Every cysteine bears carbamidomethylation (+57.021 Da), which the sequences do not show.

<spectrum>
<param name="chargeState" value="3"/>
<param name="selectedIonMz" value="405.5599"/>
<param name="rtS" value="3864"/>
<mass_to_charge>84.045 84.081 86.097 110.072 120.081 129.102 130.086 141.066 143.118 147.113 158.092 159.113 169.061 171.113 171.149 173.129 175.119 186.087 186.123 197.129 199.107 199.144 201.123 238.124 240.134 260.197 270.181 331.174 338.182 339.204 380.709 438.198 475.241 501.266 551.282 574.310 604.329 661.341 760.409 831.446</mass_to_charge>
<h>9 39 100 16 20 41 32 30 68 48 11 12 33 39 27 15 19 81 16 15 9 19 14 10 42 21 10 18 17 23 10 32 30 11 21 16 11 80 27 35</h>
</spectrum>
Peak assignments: y1 +R = 175.119, y2 +Y = 338.182, y3 +H = 475.241, y3^2+ = 238.124, y4 +V = 574.310, y5 +S = 661.341, y5^2+ = 331.174, y6 +V = 760.409, y6^2+ = 380.709, y7 +A = 831.446, b2 +AN = 186.087, b2-NH3 = 169.061, a2 = 158.092, int. VVA = 270.181, Imm-H = 110.072
Putative peptide: ANVVAVSVHYR [confident, 98%]
Elemental formula: C54H87N17O15; Theoretical neutral mass: 1213.6568 Da; Precursor mass error: +0.9 ppm; Matched intensity: 37%; Residues whose order the peaks leave open: A1-N2

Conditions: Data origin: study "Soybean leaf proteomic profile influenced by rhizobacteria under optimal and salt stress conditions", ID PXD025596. The sample was obtained from Glycine max. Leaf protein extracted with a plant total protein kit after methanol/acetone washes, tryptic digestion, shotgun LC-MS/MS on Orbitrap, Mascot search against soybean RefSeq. Conditions of this sample: material: leaf; setting: growth chamber, vermiculite; time: 28 days after planting. The digestion used trypsin. Source instrument: Q Exactive HF.